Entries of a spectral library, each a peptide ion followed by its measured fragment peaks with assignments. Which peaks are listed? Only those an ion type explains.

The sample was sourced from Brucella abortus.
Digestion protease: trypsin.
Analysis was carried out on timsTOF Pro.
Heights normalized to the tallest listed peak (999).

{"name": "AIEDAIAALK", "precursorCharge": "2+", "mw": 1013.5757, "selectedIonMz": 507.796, "Mz": [260.20, 331.24, 402.27, 411.19, 429.20, 482.23, 500.24, 515.36, 586.40, 701.42, 812.45, 830.46], "height": [35, 39, 221, 114, 50, 65, 98, 155, 208, 491, 261, 999], "ann": ["y2", "y3", "y4", "b4-H2O", "b4", "b5-H2O", "b5", "y5", "y6", "y7", "y8-H2O", "y8"]}
ID confidence: secure

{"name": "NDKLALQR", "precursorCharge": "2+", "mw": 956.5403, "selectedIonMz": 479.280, "Mz": [286.15, 303.18, 340.17, 341.15, 357.21, 358.17, 399.24, 416.26, 470.27, 470.77, 471.26, 487.30, 525.27, 542.29, 583.35, 600.38, 655.38, 711.45, 728.48, 825.49, 843.51, 957.55], "height": [70, 32, 33, 66, 24, 41, 12, 155, 47, 121, 193, 782, 25, 54, 32, 999, 15, 74, 415, 59, 164, 519], "ann": ["y2-NH3", "y2", "b3-H2O", "b3-NH3", "internal-DKL", "b3", "y3-NH3", "y3", "precursor-H2O++", "precursor-NH3++", "b4", "y4", "b5-NH3", "b5", "y5-NH3", "y5", "b6", "y6-NH3", "y6", "y7-H2O", "y7", "precursor"]}
ID confidence: secure

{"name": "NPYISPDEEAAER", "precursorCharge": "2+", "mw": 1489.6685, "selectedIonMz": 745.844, "Mz": [364.19, 375.17, 446.24, 460.25, 470.24, 471.23, 488.25, 557.27, 558.30, 575.28, 916.40, 1003.43, 1116.52, 1376.64, 1490.68], "height": [69, 521, 60, 47, 57, 64, 228, 57, 61, 198, 206, 606, 288, 226, 999], "ann": ["internal-YIS", "b3", "y4", "a4", "b4-H2O", "b4-NH3", "b4", "b5-H2O", "internal-PYISP", "b5", "b8", "y9", "y10", "y12", "precursor"]}
ID confidence: secure

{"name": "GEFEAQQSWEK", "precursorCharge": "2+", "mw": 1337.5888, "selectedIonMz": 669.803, "Mz": [334.14, 403.20, 503.24, 516.21, 549.27, 576.77, 577.27, 788.35, 805.38, 876.42, 1005.47, 1152.54, 1192.50], "height": [260, 200, 188, 242, 242, 361, 425, 351, 658, 999, 695, 208, 809], "ann": ["b3", "y6++", "y8++", "b5-H2O", "y4", "y9++", "y9++ 13C", "y6-NH3", "y6", "y7", "y8", "y9", "b10"]}
ID confidence: secure

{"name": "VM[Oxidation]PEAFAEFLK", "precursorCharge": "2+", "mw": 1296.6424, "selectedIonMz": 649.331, "Mz": [599.80, 607.35, 617.33, 645.29, 825.45, 954.50, 1051.55], "height": [113, 43, 69, 40, 214, 32, 999], "ann": ["y10++", "y5", "precursor-CH4SO++", "internal-PEAFAE", "y7", "y8", "y9"]}
ID confidence: secure